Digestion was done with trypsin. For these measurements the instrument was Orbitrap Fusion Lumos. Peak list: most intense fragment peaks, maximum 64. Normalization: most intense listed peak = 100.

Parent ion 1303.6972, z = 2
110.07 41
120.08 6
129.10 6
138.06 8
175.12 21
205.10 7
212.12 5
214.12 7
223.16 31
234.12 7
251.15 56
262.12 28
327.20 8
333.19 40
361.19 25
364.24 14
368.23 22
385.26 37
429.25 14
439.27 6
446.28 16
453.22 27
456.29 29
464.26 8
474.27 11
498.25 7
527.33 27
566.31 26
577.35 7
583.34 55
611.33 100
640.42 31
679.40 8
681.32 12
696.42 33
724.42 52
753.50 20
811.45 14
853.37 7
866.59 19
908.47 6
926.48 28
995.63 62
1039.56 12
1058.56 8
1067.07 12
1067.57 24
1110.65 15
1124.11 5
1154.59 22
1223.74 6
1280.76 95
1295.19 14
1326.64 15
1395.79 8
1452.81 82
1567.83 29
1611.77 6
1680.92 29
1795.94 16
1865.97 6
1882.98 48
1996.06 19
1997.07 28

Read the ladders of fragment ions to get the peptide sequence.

In neutral form, the 2+ precursor at m/z 1303.6972 has a mass of 2605.380 Da.

Reading from the C-terminal end, the y series starts at water plus a proton (19.018):
y1 175.12: +156.10 = R
y3 385.26: +210.14 = a gap that may be L/I + P (this step gives no order)
y4 456.29: +71.03 = A
y5 527.33: +71.04 = A
y6 640.42: +113.09 = L/I
y7 753.50: +113.08 = L/I
y8 866.59: +113.09 = L/I
y9 995.63: +129.04 = E
y10 1110.65: +115.02 = D
y11 1223.74: +113.09 = L/I
y12 1280.76: +57.02 = G
y13 1395.79: +115.03 = D
y14 1452.81: +57.02 = G
y15 1567.83: +115.02 = D
y16 1680.92: +113.09 = L/I
y17 1795.94: +115.02 = D
y18 1882.98: +87.04 = S
y19 1996.06: +113.08 = L/I
Subtract the last y ion from the whole peptide (MH+): 610.33 = an unresolved gap

The b ions, taken from the N-terminus, build up from a proton (1.007):
b2 205.10: +204.09 = a gap that may be F + G (this step gives no order)
b3 262.12: +57.02 = G
b4 361.19: +99.07 = V
b5 474.27: +113.08 = L/I
b6 611.33: +137.06 = H
b7 724.42: +113.09 = L/I
b8 811.45: +87.03 = S
b9 926.48: +115.03 = D
b10 1039.56: +113.08 = L/I
b11 1154.59: +115.03 = D
b13 1326.64: +172.05 = a gap that may be D + G (this step gives no order)
b? 1611.77: +285.13 = a gap that may be E + R, or V + W (this step gives no order)

Sequence with mass gaps: [204.09 Da]GVLHLSDLDGDGLDELLLAA[210.14 Da]R. Leu and Ile weigh the same, so both are written L.

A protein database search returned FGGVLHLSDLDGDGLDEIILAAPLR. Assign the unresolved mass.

204.09: FG, 204.090 by calculation
210.14: PL, 210.137 by calculation
Calculated mass 2605.375 Da; observed 2605.380 Da.

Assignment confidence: secure
Assigned peaks: immonium H at 110.07; immonium F at 120.08; y1 at 175.12; b2 at 205.10; int(GGV) at 214.12; int(LH-CO) at 223.16; a3 at 234.12; int(LH) at 251.15; b3 at 262.12; int(GGVL) at 327.20; a4 at 333.19; b4 at 361.19; int(LHL) at 364.24; y3-NH3 at 368.23; y3 at 385.26; y4-NH3 at 439.27; a5 at 446.28; y4 at 456.29; b5 at 474.27; y5 at 527.33; a6 at 583.34; b6 at 611.33; y6 at 640.42; a7 at 696.42; b7 at 724.42; y7 at 753.50; b8 at 811.45; y8 at 866.59; b9-H2O at 908.47; b9 at 926.48; y9 at 995.63; b10 at 1039.56; y20-NH3++ at 1058.56; y20++ at 1067.07; y20++ isotope at 1067.57; y10 at 1110.65; b11 at 1154.59; y11 at 1223.74; y12 at 1280.76; p-NH3++ at 1295.19; b13 at 1326.64; y13 at 1395.79; y14 at 1452.81; y15 at 1567.83; b16 at 1611.77; y16 at 1680.92; y17 at 1795.94; y18-NH3 at 1865.97; y18 at 1882.98; y19 at 1996.06; y19 isotope at 1997.07